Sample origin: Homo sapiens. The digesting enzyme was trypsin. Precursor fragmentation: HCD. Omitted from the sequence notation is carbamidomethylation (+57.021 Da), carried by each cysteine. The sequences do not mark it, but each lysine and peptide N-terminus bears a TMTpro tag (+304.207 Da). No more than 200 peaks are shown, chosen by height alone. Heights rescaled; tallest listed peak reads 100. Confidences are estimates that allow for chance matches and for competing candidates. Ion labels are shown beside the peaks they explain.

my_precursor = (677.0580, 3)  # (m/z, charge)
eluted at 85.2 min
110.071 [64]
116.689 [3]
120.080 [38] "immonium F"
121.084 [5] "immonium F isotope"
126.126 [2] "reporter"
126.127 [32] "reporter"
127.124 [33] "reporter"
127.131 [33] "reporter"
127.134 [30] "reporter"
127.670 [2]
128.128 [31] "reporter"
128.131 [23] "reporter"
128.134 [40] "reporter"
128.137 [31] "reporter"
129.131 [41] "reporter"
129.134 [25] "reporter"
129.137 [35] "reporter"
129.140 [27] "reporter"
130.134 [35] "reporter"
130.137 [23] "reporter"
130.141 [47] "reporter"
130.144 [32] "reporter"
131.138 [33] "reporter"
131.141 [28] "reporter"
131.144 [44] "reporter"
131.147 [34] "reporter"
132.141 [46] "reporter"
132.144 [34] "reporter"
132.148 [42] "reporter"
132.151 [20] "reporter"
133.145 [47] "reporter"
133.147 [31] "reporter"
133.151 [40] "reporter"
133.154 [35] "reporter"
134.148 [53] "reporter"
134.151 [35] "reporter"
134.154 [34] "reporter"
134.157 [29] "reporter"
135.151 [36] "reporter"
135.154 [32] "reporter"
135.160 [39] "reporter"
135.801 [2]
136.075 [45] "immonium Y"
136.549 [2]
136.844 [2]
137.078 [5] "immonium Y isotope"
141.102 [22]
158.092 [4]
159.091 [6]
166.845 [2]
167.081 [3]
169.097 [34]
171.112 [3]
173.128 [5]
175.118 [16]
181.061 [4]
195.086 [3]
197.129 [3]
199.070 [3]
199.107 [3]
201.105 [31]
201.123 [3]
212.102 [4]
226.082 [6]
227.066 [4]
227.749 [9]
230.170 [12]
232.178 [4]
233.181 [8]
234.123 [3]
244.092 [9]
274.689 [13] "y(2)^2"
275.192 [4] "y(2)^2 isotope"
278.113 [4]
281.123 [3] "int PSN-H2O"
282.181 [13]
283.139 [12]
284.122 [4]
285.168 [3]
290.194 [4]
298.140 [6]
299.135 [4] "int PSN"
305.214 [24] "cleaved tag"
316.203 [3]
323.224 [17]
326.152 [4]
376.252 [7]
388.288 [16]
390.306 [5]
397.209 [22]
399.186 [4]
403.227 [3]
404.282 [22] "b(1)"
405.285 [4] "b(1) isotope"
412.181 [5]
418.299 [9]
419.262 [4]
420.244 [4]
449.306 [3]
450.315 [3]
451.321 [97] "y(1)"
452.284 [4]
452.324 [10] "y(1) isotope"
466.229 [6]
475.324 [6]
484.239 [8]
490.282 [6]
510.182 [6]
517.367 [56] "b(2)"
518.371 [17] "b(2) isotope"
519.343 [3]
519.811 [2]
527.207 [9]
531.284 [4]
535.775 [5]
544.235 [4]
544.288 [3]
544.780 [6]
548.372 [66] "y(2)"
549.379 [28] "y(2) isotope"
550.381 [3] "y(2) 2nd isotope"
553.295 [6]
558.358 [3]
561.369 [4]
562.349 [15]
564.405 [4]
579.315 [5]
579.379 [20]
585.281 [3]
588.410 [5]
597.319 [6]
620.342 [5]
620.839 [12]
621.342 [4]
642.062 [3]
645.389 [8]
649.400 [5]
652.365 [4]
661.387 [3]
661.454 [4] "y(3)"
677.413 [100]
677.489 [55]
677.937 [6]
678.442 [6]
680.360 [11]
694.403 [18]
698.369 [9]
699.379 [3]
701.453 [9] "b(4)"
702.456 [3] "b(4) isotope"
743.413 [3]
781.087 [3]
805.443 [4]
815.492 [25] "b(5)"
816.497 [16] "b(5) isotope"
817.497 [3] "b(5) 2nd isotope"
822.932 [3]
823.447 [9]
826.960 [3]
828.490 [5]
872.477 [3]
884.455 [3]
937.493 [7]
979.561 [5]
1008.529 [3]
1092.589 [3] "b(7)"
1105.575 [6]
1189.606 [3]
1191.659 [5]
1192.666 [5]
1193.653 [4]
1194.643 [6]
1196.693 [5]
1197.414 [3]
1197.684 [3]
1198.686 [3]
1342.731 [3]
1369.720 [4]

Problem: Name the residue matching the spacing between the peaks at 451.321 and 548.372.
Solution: Gap 97.051: proline (P), residue mass 97.053.

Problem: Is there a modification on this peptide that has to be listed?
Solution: No modifications to list.

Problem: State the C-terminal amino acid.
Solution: It is lysine (K).

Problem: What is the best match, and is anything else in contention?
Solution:
1. VLPSNYNFEIPK - 0.99

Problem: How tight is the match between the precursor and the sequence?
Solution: The calculated value is m/z 677.0586, and the resulting error is -1.0 ppm.

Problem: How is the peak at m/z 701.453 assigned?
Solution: At m/z 701.453 the ion is b(4), which denotes the first 4 residues (VLPS), charge 1+.

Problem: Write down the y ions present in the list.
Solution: y1, y2 and y3.

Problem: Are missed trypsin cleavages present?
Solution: No site was missed.